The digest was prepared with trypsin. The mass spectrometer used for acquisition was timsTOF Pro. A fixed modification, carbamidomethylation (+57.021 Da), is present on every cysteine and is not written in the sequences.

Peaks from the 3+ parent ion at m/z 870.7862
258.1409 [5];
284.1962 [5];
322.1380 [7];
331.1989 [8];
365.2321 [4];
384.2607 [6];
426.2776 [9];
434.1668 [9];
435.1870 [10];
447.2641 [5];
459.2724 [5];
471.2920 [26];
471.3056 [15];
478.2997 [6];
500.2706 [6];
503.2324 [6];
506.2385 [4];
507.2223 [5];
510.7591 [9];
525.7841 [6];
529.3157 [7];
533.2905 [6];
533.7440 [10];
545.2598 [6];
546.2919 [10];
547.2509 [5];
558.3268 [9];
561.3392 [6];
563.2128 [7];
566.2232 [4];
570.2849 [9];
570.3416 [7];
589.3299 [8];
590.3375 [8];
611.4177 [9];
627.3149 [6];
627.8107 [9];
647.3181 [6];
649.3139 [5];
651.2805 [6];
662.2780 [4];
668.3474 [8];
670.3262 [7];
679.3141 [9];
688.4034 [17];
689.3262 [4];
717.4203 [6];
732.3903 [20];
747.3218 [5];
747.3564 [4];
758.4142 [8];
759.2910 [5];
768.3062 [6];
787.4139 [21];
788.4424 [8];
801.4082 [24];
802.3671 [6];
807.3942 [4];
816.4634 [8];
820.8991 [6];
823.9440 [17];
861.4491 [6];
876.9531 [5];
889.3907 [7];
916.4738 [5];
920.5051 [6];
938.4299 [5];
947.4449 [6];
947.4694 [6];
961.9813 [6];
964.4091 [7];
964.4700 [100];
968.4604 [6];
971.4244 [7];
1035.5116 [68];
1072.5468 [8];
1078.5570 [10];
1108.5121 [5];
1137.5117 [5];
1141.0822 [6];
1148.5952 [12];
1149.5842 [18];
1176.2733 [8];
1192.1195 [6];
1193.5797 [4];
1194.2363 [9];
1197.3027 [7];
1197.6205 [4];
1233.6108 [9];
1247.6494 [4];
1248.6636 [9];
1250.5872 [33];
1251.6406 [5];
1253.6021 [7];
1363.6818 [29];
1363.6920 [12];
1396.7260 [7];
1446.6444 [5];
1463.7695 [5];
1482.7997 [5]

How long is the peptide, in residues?
23 residues long.

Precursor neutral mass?
A neutral mass of 2609.337 Da follows from (m/z − 1.00728) × 3.

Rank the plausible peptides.
IALQYVQDFDGLVIAYSQDPNIK (prob. 99%)

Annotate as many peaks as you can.
964.4700 [y8]; 1035.5116 [y9]; 1250.5872 [b11]; 471.2920 [y4]; 801.4082 [y7]; 688.4034 [b6]; 1148.5952 [y10]; 1363.6920 [b12]; 1078.5570 [b9]; 426.2776 [b4]; 816.4634 [b7]; 589.3299 [b5]; 322.1380 [int(AYS)]; 961.9813 [y17++]; 561.3392 [a5]; 947.4449 [y8-NH3]; 284.1962 [int(VIA)]; 1247.6494 [y11]; 1193.5797 [b10]